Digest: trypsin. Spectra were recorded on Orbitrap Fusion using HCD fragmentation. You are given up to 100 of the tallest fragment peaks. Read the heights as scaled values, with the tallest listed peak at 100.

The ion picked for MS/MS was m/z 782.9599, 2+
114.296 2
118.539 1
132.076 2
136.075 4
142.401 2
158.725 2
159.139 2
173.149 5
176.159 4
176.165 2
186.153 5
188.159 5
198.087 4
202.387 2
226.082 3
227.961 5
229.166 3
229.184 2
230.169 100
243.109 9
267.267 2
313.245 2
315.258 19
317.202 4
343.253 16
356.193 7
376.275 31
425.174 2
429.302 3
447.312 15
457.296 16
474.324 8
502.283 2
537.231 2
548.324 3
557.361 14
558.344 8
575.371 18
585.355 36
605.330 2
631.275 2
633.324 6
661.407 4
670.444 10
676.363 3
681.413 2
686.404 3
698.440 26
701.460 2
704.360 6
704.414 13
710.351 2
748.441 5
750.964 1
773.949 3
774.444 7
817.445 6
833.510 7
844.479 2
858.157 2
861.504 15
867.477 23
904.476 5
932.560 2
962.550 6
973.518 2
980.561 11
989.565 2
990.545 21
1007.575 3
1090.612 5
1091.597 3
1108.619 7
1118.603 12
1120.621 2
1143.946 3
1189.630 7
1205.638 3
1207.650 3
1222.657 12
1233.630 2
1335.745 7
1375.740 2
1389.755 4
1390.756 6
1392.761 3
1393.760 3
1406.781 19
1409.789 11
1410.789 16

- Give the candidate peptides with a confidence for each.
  {"(tmt)-INQLYEQAK(tmt)": "very strong"}

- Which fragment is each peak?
  376.275 y1, 447.312 y2, 575.371 y3, 704.414 y4, 867.477 y5, 980.561 y6, 1108.619 y7, 1222.657 y8, 343.253 b1, 457.296 b2, 585.355 b3, 698.440 b4, 861.504 b5, 990.545 b6, 1118.603 b7, 1189.630 b8, 558.344 y3-17, 686.404 y4-18, 962.550 y6-18, 1090.612 y7-18, 1091.597 y7-17, 1205.638 y8-17, 681.413 b4-17, 844.479 b5-17, 973.518 b6-17, 315.258 a1, 429.302 a2, 557.361 a3, 670.444 a4, 833.510 a5, 773.949 parent-18^2, 774.444 parent-17^2, 243.109 int. NQ, 356.193 int. NQL, 136.075 imm Y, 230.169 tag ion

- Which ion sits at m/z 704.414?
  The ion at m/z 704.414 is y4, corresponding to the last 4 residues (EQAK), charge 1+.